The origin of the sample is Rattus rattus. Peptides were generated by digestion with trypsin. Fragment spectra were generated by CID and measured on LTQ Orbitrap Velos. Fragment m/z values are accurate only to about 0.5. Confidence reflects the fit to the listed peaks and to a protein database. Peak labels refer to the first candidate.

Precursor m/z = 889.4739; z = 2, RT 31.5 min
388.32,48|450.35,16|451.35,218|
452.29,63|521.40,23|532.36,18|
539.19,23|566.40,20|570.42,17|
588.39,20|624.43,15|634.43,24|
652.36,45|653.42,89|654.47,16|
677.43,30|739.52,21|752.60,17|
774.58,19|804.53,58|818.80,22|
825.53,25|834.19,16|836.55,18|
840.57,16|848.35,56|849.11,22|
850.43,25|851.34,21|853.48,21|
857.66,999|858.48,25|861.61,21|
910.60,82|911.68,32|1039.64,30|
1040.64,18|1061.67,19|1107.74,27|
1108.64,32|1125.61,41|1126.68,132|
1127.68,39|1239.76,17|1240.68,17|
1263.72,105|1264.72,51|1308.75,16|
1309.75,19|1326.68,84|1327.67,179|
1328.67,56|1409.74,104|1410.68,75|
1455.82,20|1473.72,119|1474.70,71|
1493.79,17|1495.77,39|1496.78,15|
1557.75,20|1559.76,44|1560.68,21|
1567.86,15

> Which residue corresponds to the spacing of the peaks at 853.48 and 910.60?
With a residue mass of 57.02, glycine (G) matches the gap of 57.12.

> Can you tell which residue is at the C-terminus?
K (lysine).

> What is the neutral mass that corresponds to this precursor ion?
1776.933 Da, obtained as 2 × (m/z − 1.00728).

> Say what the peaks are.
{"y1 +K[iTRAQ8plex]": 451.35, "y2 +D": 566.40, "y3 +S": 653.42, "y5 +TV": 853.48, "y6 +G": 910.60, "y7 +E": 1039.64, "y8 +S": 1126.68, "y10 +SI": 1326.68, "b1 +[iTRAQ8plex]-M[Oxidation]": 452.29, "b2 +S": 539.19, "b3 +I": 652.36, "b4 +S": 739.52, "b8": 1125.61, "b10 +SD": 1327.67, "y8-18": 1108.64, "y10-18": 1308.75, "b2-18": 521.40, "b3-18": 634.43, "b5-18": 850.43, "b8-18": 1107.74, "a3": 624.43, "y3 13C": 654.47, "y6 13C": 911.68, "y7 13C": 1040.64, "y8 13C": 1127.68, "b10 13C": 1328.67}

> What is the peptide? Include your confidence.
[iTRAQ8plex]-M[Oxidation]SISEGTVSDK[iTRAQ8plex]
Match confidence: 99%
Not ruled out: -

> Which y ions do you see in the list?
y1, y2, y3, y5, y6, y7, y8 and y10.

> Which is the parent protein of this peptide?
Microtubule-associated protein 1B (Map1b, P15205, Rattus norvegicus), residues 1512 to 1522.

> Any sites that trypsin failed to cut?
None.

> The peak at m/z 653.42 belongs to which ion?
Ion y3 is the peak at m/z 653.42: the last 3 residues (SDK), charge 1+.